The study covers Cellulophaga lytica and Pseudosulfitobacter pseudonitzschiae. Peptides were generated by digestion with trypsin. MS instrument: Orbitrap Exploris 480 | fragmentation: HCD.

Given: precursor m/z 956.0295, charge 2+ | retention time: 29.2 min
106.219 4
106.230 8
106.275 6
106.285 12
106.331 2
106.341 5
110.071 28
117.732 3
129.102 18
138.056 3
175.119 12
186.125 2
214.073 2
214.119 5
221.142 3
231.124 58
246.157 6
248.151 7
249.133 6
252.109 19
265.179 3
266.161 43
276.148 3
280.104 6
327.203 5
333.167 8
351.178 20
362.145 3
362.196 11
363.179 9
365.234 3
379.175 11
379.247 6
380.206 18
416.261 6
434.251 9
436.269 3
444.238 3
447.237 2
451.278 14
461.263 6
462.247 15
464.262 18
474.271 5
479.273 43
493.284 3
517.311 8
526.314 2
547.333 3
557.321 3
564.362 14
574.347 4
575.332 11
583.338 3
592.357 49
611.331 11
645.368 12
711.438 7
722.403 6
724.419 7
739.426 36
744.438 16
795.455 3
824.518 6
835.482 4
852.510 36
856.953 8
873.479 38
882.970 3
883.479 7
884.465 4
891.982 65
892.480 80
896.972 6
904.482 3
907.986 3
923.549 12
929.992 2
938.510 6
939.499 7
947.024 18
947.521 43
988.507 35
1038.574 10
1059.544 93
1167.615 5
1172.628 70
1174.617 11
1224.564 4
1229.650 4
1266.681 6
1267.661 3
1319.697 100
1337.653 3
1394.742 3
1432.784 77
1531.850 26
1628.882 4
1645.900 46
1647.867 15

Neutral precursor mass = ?
It is 1910.044 Da, since (m/z − 1.00728) × 2 gives that value.

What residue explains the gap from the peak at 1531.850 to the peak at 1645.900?
The peaks are 114.050 apart, matching asparagine (N) with residue mass 114.043.

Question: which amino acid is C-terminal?
The residue is arginine (R).

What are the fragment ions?
175.119 -> y1 +R, 246.157 -> y2 +A, 416.261 -> y4 +GI, 517.311 -> y5 +T, 645.368 -> y6 +Q, 744.438 -> y7 +V, 873.479 -> y8 +E, 988.507 -> y9 +D, 1059.544 -> y10 +A, 1172.628 -> y11 +I, 1319.697 -> y12 +F, 1432.784 -> y13 +L, 1531.850 -> y14 +V, 1645.900 -> y15 +N, 891.982 -> y16(2+) +H, 266.161 -> b2 +KH, 380.206 -> b3 +N, 479.273 -> b4 +V, 592.357 -> b5 +L, 739.426 -> b6 +F, 852.510 -> b7 +I, 923.549 -> b8 +A, 1038.574 -> b9 +D, 1167.615 -> b10 +E, 1266.681 -> b11 +V, 1394.742 -> b12 +Q, 882.970 -> y16-H2O(2+), 248.151 -> b2-H2O, 249.133 -> b2-NH3, 362.196 -> b3-H2O, 363.179 -> b3-NH3, 461.263 -> b4-H2O, 462.247 -> b4-NH3, 574.347 -> b5-H2O, 575.332 -> b5-NH3, 722.403 -> b6-NH3, 835.482 -> b7-NH3, 451.278 -> a4, 564.362 -> a5, 824.518 -> a7, 947.024 -> parent-H2O(2+), 947.521 -> parent-NH3(2+), 186.125 -> internal-NV-CO, 214.119 -> internal-NV, 252.109 -> internal-HN, 327.203 -> internal-NVL, 351.178 -> internal-HNV, 464.262 -> internal-HNVL, 474.271 -> internal-NVLF, 110.071 -> Imm-H, 892.480 -> y16(2+) iso1

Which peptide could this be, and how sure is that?
KHNVLFIADEVQTGIAR (prob. 0.99)

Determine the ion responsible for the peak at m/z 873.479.
The peak at m/z 873.479 is the ion y8, which here means the last 8 residues (EVQTGIAR), charge 1+.